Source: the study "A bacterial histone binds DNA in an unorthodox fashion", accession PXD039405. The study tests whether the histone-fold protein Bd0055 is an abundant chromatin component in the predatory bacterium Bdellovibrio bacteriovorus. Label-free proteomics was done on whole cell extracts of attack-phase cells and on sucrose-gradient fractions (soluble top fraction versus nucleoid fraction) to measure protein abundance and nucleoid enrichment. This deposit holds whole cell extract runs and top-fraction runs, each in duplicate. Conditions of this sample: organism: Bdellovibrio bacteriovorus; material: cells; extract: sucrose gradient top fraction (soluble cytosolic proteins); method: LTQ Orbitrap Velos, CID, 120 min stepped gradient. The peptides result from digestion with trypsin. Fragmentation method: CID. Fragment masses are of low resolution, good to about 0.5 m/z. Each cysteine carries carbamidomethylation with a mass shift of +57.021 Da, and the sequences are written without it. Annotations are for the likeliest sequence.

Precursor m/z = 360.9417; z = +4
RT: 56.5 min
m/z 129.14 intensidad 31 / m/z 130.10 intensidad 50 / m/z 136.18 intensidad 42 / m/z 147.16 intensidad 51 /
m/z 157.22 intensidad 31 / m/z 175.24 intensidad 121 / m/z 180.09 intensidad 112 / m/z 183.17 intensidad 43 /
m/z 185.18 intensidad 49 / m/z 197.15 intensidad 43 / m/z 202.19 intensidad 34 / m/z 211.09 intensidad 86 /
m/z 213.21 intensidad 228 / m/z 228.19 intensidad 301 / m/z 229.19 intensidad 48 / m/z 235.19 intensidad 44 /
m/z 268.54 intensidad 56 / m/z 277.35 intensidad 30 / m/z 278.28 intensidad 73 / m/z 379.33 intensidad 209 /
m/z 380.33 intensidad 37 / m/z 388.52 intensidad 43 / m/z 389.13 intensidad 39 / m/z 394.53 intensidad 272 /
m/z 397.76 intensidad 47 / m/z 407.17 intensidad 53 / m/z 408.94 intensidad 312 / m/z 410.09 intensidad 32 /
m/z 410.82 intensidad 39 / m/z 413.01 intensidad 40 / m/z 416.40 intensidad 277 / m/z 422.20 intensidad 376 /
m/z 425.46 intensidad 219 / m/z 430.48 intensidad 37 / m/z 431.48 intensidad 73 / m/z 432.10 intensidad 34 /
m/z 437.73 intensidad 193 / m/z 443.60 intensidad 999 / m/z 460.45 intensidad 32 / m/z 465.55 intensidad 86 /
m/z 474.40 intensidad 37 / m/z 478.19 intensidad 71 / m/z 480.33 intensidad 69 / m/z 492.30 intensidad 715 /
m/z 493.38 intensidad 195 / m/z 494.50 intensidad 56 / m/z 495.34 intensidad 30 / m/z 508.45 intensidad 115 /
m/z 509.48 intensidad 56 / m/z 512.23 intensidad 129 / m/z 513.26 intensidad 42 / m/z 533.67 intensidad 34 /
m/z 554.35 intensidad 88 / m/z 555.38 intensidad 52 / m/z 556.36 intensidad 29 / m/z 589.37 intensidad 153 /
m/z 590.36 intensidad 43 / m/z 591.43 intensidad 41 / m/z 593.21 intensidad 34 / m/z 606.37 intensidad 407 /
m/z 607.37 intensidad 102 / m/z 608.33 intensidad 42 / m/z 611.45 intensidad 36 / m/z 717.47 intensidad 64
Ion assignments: y1 (175.24), y3 (425.46), y3²⁺ (213.21), y4 (554.35), y5 (717.47), y6²⁺ (408.94), y7²⁺ (465.55), y9³⁺ (394.53), y10³⁺ (443.60), b4 (512.23), imm(Y) (136.18), b4 isotope (513.26)
Call: IM(ox)NHLVYELHR
Estimated confidence: confident
Alternative assignments: none in contention
Chemical formula: C64H101N19O17S
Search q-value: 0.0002
Neutral mass: 1439.738 Da
Order not fixed by the main ion series: N3-H4, L9-H10